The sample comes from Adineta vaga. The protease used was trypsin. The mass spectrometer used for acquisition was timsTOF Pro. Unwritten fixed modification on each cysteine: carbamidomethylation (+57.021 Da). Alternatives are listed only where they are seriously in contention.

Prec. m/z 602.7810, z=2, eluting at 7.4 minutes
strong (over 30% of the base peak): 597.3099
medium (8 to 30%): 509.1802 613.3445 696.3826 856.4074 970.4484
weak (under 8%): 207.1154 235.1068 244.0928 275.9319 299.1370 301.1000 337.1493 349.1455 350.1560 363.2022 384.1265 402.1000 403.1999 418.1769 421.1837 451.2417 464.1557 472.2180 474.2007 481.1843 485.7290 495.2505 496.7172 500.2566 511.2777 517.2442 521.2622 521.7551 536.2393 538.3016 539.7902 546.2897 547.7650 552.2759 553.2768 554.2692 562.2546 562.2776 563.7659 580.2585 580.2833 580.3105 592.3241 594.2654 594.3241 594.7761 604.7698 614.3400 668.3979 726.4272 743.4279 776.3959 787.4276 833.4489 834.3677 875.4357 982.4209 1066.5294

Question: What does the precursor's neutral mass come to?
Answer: That works out to 1203.547 Da: (m/z − 1.00728) × 2.

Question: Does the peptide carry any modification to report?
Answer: None to report.

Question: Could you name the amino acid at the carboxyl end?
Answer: Arginine [R].

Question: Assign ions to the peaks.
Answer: y3 = 363.2022, y4 = 500.2566, y5 = 597.3099, y6 = 696.3826, y7 = 856.4074, y8 = 970.4484, y8++ = 485.7290, b2 = 235.1068, b3 = 349.1455, b4 = 509.1802, y5-NH3 = 580.2833, a2 = 207.1154, a4 = 481.1843, prec-NH3++ = 594.2654

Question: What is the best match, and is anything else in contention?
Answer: YANCVPHTSR
Match confidence: 99%